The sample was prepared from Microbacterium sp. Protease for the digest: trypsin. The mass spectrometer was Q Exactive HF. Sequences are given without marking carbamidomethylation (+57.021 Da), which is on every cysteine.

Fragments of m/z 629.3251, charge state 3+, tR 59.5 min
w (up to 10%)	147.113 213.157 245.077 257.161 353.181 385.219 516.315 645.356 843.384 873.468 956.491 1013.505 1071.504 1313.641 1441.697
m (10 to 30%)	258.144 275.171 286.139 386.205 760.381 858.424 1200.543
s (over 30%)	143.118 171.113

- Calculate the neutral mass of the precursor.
  Result 1884.953 Da; calc: (m/z − 1.00728) × 3.

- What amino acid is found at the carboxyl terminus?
  Lysine, i.e. K.

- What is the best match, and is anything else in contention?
    AVDALRDNGTLDELQQK | almost certain, 99%

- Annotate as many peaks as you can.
  147.113 = y1 | 275.171 = y2 | 516.315 = y4 | 645.356 = y5 | 760.381 = y6 | 873.468 = y7 | 858.424 = y15^2+ | 171.113 = b2 | 286.139 = b3 | 1013.505 = b10 | 257.161 = y2-H2O | 385.219 = y3-H2O | 386.205 = y3-NH3 | 143.118 = a2 | 258.144 = a3 | 245.077 = internal DE

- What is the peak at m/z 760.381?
  m/z 760.381: y6, the last 6 residues (DELQQK), charge 1+.

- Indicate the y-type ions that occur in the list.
  y1, y2, y4, y5, y6, y7 and y15.

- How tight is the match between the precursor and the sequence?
  Calculated m/z: 629.3253; error: -0.3 ppm.

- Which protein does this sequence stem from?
  Amino acid ABC transporter substrate-binding protein (F6W70_00125, A0A4Y4B4Z8, Microbacterium maritypicum), residues 255 to 271.